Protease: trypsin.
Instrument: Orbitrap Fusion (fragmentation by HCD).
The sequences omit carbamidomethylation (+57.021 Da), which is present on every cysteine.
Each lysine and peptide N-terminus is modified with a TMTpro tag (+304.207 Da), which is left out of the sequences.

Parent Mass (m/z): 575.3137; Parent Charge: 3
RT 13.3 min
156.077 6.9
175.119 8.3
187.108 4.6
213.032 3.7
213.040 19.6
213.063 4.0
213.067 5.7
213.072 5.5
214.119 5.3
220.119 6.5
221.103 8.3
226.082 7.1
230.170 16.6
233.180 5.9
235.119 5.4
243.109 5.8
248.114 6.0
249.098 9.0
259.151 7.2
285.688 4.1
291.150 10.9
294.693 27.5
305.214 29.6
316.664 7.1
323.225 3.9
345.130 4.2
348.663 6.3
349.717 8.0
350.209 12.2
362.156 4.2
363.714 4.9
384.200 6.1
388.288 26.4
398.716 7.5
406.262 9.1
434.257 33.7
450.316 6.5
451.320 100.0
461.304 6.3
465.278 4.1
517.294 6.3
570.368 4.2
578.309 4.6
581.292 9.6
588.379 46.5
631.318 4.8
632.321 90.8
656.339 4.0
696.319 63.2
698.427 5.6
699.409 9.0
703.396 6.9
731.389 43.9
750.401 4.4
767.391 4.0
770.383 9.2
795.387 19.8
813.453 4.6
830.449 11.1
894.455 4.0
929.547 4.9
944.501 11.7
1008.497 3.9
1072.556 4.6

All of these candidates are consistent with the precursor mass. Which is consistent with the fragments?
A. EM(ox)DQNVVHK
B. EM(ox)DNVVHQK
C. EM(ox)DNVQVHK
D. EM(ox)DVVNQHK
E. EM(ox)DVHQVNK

D, peptide EM(ox)DVVNQHK. Matched ions (b and y): 6 for A, 5 for B, 6 for C, 11 for D and 7 for E.

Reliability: 99%
Explained peaks:
214.119	internal-VN
243.109	internal-NQ
294.693	y2++
305.214	intact tag
350.209	y3-NH3++
406.262	a1+
434.257	b1+
451.320	y1+
465.278	y5++
517.294	b2-CH4SO+
570.368	y2-H2O+
581.292	b2+
588.379	y2+
632.321	b3-CH4SO+
696.319	b3+
698.427	y3-H2O+
699.409	y3-NH3+
731.389	b4-CH4SO+
767.391	a4+
795.387	b4+
813.453	y4-NH3+
894.455	b5+
929.547	y5+
944.501	b6-CH4SO+
1008.497	b6+
1072.556	b7-CH4SO+